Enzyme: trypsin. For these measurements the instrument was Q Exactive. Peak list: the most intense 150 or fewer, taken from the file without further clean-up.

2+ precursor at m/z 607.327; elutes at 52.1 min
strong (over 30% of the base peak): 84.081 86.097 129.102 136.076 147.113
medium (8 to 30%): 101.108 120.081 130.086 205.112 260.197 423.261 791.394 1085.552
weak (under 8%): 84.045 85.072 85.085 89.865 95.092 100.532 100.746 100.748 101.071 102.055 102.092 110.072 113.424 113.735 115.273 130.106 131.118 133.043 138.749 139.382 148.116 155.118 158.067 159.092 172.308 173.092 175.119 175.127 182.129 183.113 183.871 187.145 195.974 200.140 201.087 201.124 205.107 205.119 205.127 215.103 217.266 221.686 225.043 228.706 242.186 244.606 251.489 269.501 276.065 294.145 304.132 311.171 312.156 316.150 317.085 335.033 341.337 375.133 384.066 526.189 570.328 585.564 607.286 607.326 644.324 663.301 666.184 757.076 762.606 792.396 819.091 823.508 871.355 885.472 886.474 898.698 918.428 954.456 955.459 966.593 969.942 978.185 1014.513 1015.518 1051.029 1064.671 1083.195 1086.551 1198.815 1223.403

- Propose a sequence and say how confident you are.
  KAESEVFYLK (very high)

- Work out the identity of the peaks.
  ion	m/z
K-NH3 immonium	84.081
y1-H2O	129.102
L/I immonium	86.097
Y immonium	136.076
y1	147.113
y1-NH3	130.086
y2	260.197
F immonium	120.081
b7	791.394
y9	1085.552
y3	423.261
a1	101.108
y8	1014.513
b6	644.324
y4	570.328
b2	200.140
b8	954.456
b3-H2O	311.171
internal AE-CO	173.092
y9+i	1086.551
internal SEV	316.150
b7+i	792.396
y7	885.472
y1+i	148.116
y2-H2O	242.186
b8+i	955.459
b2-NH3	183.113
y1-H2O+i	130.106
y7+i	886.474
K-NH3 immonium+i	85.085
b2-H2O	182.129
y8+i	1015.518
internal AE	201.087
b3-NH3	312.156
precursor^2	607.326
E immonium	102.055
E-H2O immonium	84.045

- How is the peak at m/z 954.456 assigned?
  That's b8 at m/z 954.456, in other words the first 8 residues (KAESEVFY), charge 1+.

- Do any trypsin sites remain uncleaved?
  1; cleavage was missed after K1.

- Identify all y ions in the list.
  y1, y2, y3, y4, y7, y8 and y9.